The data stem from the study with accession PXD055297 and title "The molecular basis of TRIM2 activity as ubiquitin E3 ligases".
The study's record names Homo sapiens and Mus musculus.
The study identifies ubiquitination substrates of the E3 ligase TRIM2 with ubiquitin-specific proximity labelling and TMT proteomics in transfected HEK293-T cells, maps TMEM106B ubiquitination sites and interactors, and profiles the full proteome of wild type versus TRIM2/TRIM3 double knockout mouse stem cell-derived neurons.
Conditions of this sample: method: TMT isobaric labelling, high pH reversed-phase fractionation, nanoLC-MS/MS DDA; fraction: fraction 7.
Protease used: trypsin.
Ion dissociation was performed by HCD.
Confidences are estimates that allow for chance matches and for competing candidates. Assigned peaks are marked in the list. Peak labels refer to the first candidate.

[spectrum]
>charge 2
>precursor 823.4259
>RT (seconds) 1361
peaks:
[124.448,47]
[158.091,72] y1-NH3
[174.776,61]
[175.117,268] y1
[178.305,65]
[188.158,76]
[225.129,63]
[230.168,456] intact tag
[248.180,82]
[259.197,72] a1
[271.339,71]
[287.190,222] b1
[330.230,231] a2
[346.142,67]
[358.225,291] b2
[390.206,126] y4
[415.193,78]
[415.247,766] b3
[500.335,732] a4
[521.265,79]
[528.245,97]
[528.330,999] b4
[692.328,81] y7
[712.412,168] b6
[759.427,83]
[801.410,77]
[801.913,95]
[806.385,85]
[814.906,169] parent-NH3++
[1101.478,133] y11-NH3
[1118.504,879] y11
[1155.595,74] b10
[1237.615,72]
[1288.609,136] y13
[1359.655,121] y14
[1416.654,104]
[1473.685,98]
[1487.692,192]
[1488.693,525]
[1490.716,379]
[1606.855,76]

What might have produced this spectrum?
(+229.16)-GAGLPSQNSNTGTGR
Conf.: 0.99

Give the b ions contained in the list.
b1, b2, b3, b4, b6 and b10.

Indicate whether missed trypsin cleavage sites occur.
Count: 0.

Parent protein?
G patch domain-containing protein 8 (Gpatch8, A2A6A1, Mus musculus), residues 1064 to 1078.